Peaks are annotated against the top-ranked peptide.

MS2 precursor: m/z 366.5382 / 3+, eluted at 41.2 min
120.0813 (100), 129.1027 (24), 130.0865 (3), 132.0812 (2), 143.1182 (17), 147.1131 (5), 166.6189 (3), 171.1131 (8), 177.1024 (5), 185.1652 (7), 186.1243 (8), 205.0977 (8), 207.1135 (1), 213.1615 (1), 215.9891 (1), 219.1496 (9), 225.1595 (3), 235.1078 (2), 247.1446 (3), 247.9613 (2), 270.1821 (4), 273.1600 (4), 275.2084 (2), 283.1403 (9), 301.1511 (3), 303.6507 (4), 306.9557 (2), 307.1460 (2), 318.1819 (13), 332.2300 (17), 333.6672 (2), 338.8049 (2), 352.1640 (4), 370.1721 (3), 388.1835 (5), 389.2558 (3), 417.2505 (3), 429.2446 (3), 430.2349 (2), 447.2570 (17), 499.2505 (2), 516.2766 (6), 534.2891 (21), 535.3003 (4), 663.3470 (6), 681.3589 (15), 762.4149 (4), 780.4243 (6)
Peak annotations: 147.1131 = y1; 275.2084 = y2; 332.2300 = y3; 166.6189 = y3++; 447.2570 = y4; 534.2891 = y5; 681.3589 = y6; 780.4243 = y7; 205.0977 = b2; 318.1819 = b3; 417.2505 = b4; 129.1027 = y1-H2O; 130.0865 = y1-NH3; 429.2446 = y4-H2O; 430.2349 = y4-NH3; 516.2766 = y5-H2O; 663.3470 = y6-H2O; 762.4149 = y7-H2O; 177.1024 = a2; 389.2558 = a4; 143.1182 = int. GI-CO; 171.1131 = int. GI; 185.1652 = int. IV-CO; 186.1243 = int. GK; 207.1135 = int. FS-CO; 213.1615 = int. IV; 219.1496 = int. VF-CO; 235.1078 = int. FS; 247.1446 = int. VF; 270.1821 = int. GIV; 301.1511 = int. N(+0.98)GK; 388.1835 = int. SN(+0.98)GK; 120.0813 = imm(F)
Peptide call: FGIVFSN(+0.98)GKK, 99%
Precursor mass error: +1.0 ppm
Observed mass: 1096.593 Da
Residues whose order the peaks leave open: F1-G2

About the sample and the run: Source species: Homo sapiens. The technique used to fragment the peptides was HCD.